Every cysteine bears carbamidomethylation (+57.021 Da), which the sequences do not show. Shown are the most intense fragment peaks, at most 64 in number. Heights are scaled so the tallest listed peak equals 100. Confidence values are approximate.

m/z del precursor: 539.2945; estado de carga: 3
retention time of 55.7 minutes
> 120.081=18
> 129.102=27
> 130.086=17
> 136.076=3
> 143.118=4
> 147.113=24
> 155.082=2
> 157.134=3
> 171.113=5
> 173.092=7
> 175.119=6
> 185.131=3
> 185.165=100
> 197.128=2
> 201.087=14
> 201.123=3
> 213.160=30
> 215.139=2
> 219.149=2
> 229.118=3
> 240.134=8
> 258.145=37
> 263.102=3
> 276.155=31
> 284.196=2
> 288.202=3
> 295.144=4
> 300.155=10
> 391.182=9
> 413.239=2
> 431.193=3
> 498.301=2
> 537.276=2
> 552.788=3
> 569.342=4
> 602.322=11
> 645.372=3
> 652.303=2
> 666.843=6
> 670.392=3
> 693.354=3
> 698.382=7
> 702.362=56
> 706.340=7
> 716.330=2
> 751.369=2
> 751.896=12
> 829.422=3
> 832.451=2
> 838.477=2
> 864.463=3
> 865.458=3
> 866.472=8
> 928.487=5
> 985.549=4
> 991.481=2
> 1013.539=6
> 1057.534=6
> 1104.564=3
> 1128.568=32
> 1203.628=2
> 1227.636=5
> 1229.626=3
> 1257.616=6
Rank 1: LVAEVLREPAFDEK
Reliability: confident, 99%
Modifications: none | Elemental formula: C73H118N18O23 | Calculated mass: 1614.8617 Da | Error: -0.0 ppm | Matched intensity: 75% | Bond coverage: 10 of 13 | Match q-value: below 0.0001 | Neutral mass: 1614.862 Da
Peak labels:
120.081 imm. F
129.102 y1-H2O
130.086 y1-NH3
143.118 int VA-CO
147.113 y1
171.113 int VA
173.092 int AE-CO
185.165 a2
201.087 int AE
201.123 int EV-CO
213.160 b2
229.118 int EV
258.145 y2-H2O
263.102 int FD
276.155 y2
284.196 b3
300.155 int VAE
391.182 y3
413.239 b4
431.193 int PAFD
498.301 int EVLR
552.788 y9++
602.322 y10++
666.843 y11++
693.354 y12-H2O++
702.362 y12++
706.340 y6
751.896 y13++
991.481 y8
1104.564 y9
1203.628 y10

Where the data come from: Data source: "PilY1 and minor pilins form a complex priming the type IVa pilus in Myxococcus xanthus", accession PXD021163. In terms of species, the sample is from Myxococcus xanthus DK 1622. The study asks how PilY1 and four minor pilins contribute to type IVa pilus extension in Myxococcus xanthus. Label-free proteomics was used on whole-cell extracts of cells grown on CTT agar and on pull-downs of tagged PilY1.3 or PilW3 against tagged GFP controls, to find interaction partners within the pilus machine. Recorded for this sample: strain: DK1622 derivative. The proteins were cleaved with trypsin. Measurements were performed with Q Exactive as the instrument.